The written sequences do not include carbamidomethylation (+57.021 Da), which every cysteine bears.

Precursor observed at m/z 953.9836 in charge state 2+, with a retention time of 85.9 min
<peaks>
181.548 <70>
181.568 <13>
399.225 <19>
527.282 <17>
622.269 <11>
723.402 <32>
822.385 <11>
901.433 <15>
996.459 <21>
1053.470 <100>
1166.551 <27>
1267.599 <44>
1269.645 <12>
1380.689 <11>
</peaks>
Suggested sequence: VLQDALTIGSSSLSEDSGK
Confidence: very likely
Modified residues: none; Chemical formula: C79H135N21O33; Monoisotopic mass: 1905.9531 Da; Intensity explained: 68%; Backbone bonds with an ion: 7 of 18; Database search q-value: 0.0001; Protein match: TNFAIP3 interacting protein 3 (Tnip3, A0A1D5RMN0); Residues: 211-229; Neutral mass: 1905.953 Da; Order not fixed by the main ion series: V1-A5, S12-L13, S14-K19
Matched peaks: 527.282 -> b5, 622.269 -> y6, 723.402 -> b7-H2O, 822.385 -> y8, 996.459 -> y10, 1053.470 -> y11, 1166.551 -> y12, 1267.599 -> y13, 1380.689 -> y14

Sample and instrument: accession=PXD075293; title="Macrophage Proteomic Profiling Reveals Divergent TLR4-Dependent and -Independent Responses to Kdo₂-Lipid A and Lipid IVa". The sample is from Mus musculus. Experimental condition: strain: immortalized bone-marrow-derived macrophages (iBMDM); material: cells; genotype: wild type; treatment: Pam3CSK4 priming then transfected Kdo2-lipid A (double stimulation); time: 6 h priming then 24 h transfection. The proteins were cleaved with trypsin. These are HCD spectra acquired on LTQ Orbitrap Elite.